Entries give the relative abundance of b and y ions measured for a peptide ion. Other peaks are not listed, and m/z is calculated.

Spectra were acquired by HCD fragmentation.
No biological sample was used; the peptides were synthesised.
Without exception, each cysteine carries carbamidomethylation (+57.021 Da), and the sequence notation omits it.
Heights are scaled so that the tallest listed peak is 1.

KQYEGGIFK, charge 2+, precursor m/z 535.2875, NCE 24
mz 147.1128 intens 0.18 "y1"
mz 257.1608 intens 0.07 "b2"
mz 294.1812 intens 0.19 "y2"
mz 407.2653 intens 0.01 "y3"
mz 420.2242 intens 0.04 "b3"
mz 462.2347 intens 0.09 "b8²⁺"
mz 464.2867 intens 0.01 "y4"
mz 471.2400 intens 0.09 "y8²⁺"
mz 521.3082 intens 0.14 "y5"
mz 549.2667 intens 0.04 "b4"
mz 650.3508 intens 0.12 "y6"
mz 663.3097 intens 0.02 "b6"
mz 776.3937 intens 0.27 "b7"
mz 813.4141 intens 0.84 "y7"
mz 923.4622 intens 0.34 "b8"
mz 941.4727 intens 1.00 "y8"

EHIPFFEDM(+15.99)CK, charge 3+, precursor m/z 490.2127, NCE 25
mz 147.1128 intens 0.10 "y1"
mz 239.1264 intens 0.02 "b4²⁺"
mz 267.1088 intens 0.15 "b2"
mz 285.1065 intens 0.03 "y4²⁺"
mz 307.1435 intens 0.11 "y2"
mz 312.6606 intens 0.01 "b5²⁺"
mz 349.6278 intens 0.04 "y5²⁺"
mz 380.1928 intens 0.71 "b3"
mz 386.1949 intens 0.02 "b6²⁺"
mz 423.1620 intens 0.23 "y6²⁺"
mz 450.7162 intens 0.02 "b7²⁺"
mz 454.1789 intens 0.16 "y3"
mz 477.2456 intens 0.15 "b4"
mz 545.2227 intens 0.02 "y8²⁺"
mz 569.2058 intens 0.69 "y4"
mz 624.3140 intens 1.00 "b5"
mz 698.2484 intens 0.96 "y5"
mz 771.3824 intens 0.17 "b6"
mz 845.3168 intens 0.32 "y6"
mz 900.4250 intens 0.01 "b7"

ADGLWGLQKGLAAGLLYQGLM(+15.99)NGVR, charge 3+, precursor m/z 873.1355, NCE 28
mz 175.1190 intens 0.16 "y1"
mz 187.0713 intens 0.03 "b2"
mz 244.0928 intens 0.13 "b3"
mz 274.1874 intens 0.03 "y2"
mz 331.2088 intens 0.12 "y3"
mz 353.1892 intens 0.02 "y6²⁺"
mz 357.1768 intens 0.16 "b4"
mz 445.2518 intens 0.17 "y4"
mz 445.7293 intens 0.08 "y8²⁺"
mz 485.2613 intens 0.06 "b9²⁺"
mz 513.7720 intens 0.02 "b10²⁺"
mz 527.2609 intens 0.19 "y9²⁺"
mz 543.2562 intens 0.16 "b5"
mz 570.3140 intens 0.06 "b11²⁺"
mz 583.8030 intens 0.07 "y10²⁺"
mz 592.2872 intens 0.20 "y5"
mz 600.2776 intens 0.05 "b6"
mz 605.8326 intens 0.10 "b12²⁺"
mz 640.3450 intens 0.04 "y11²⁺"
mz 641.3511 intens 0.09 "b13²⁺"
mz 669.8619 intens 0.45 "b14²⁺"
mz 705.3712 intens 0.13 "y6"
mz 713.3617 intens 0.10 "b7"
mz 726.4039 intens 0.25 "b15²⁺"
mz 762.3927 intens 1.00 "y7"
mz 782.9459 intens 0.06 "b16²⁺"
mz 841.4203 intens 0.14 "b8"
mz 864.4776 intens 0.06 "b17²⁺"
mz 890.4512 intens 0.64 "y8"
mz 928.5069 intens 0.03 "b18²⁺"
mz 953.0224 intens 0.03 "y18²⁺"
mz 957.0176 intens 0.07 "b19²⁺"
mz 969.5153 intens 0.04 "b9"
mz 1026.5367 intens 0.09 "b10"
mz 1038.0752 intens 0.06 "y20²⁺"
mz 1053.5146 intens 0.89 "y9"
mz 1131.1147 intens 0.11 "y21²⁺"
mz 1139.6207 intens 0.18 "b11"
mz 1166.5986 intens 0.27 "y10"
mz 1210.6578 intens 0.11 "b12"
mz 1279.6827 intens 0.04 "y11"
mz 1281.6949 intens 0.07 "b13"
mz 1336.7042 intens 0.09 "y12"
mz 1338.7164 intens 0.19 "b14"
mz 1407.7413 intens 0.03 "y13"
mz 1451.8005 intens 0.12 "b15"
mz 1478.7784 intens 0.02 "y14"
mz 1564.8846 intens 0.08 "b16"
mz 1727.9479 intens 0.02 "b17"

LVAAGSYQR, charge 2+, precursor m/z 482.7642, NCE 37
mz 175.1190 intens 0.12 "y1"
mz 213.1598 intens 0.30 "b2"
mz 284.1969 intens 0.07 "b3"
mz 303.1775 intens 0.02 "y2"
mz 466.2408 intens 0.03 "y3"
mz 553.2729 intens 0.05 "y4"
mz 610.2944 intens 0.29 "y5"
mz 681.3315 intens 0.28 "y6"
mz 752.3686 intens 1.00 "y7"
mz 851.4370 intens 0.08 "y8"

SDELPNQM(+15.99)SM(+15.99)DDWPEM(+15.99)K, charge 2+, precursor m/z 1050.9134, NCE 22
mz 203.0663 intens 0.01 "b2"
mz 294.1482 intens 0.02 "y2"
mz 332.1089 intens 0.09 "b3"
mz 423.1908 intens 0.01 "y3"
mz 445.1929 intens 0.07 "b4"
mz 520.2436 intens 0.35 "y4"
mz 542.2457 intens 0.01 "b5"
mz 656.2886 intens 0.01 "b6"
mz 706.3229 intens 0.09 "y5"
mz 784.3472 intens 0.03 "b7"
mz 821.3498 intens 0.02 "y6"
mz 828.8206 intens 1.00 "y13²⁺"
mz 885.3626 intens 0.15 "y14²⁺"
mz 931.3826 intens 0.03 "b8"
mz 936.3768 intens 0.02 "y7"
mz 949.8839 intens 0.03 "y15²⁺"
mz 1083.4121 intens 0.01 "y8"
mz 1170.4442 intens 0.05 "y9"
mz 1280.4769 intens 0.01 "b11"
mz 1317.4796 intens 0.04 "y10"
mz 1395.5039 intens 0.04 "b12"
mz 1445.5382 intens 0.02 "y11"
mz 1581.5833 intens 0.12 "b13"
mz 1656.6339 intens 0.09 "y13"